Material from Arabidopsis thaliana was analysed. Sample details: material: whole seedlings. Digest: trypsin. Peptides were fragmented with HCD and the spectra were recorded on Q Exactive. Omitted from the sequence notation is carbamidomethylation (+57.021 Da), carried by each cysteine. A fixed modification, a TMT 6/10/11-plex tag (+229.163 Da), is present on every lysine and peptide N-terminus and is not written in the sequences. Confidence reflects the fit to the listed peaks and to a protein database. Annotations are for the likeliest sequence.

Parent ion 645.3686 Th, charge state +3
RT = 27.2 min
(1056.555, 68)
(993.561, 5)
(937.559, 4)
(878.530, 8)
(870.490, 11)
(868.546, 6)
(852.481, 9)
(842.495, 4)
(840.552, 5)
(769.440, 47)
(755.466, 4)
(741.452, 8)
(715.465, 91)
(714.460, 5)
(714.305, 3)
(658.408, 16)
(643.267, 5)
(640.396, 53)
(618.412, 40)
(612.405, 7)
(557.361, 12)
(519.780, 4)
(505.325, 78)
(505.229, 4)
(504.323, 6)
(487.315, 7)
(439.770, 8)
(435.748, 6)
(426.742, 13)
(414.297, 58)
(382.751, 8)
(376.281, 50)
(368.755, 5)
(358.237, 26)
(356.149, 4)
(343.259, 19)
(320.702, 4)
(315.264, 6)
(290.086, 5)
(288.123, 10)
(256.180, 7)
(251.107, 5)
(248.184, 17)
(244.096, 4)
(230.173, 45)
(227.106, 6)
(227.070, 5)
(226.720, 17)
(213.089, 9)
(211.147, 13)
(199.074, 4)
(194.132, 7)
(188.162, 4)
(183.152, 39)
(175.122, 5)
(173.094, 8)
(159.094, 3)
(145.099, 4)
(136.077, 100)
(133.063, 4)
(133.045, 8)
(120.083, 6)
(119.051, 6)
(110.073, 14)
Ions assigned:
| m/z | ion |
|---|---|
| 376.281 | y1 +K |
| 505.325 | y2 +E |
| 618.412 | y3 +I |
| 715.465 | y4 +P |
| 358.237 | y4++ |
| 878.530 | y5 +Y |
| 439.770 | y5++ |
| 993.561 | y6 +D |
| 343.259 | b1 +L |
| 414.297 | b2 +A |
| 640.396 | b4 +PE |
| 769.440 | b5 +E |
| 870.490 | b6 +T |
| 1056.555 | b8 +AD |
| 487.315 | y2-H2O |
| 852.481 | b6-H2O |
| 315.264 | a1 |
| 612.405 | a4 |
| 741.452 | a5 |
| 842.495 | a6 |
| 145.099 | int TA-CO |
| 173.094 | int TA |
| 183.152 | int PI-CO |
| 211.147 | int PI |
| 227.106 | int PE |
| 288.123 | int TAD |
| 356.149 | int PEE |
| 643.267 | int PEETAD |
| 136.077 | imm(Y) |
| 230.173 | intact tag |
Peptide candidates:
  LAPEETADYPIEK	99%
Molecular formula: C82[13C]8H142N16[15N]2O28; Theoretical neutral mass: 1933.0450 Da; Share of listed intensity explained: 78%; Backbone bonds with an ion: 11 of 12; Neutral mass: 1933.084 Da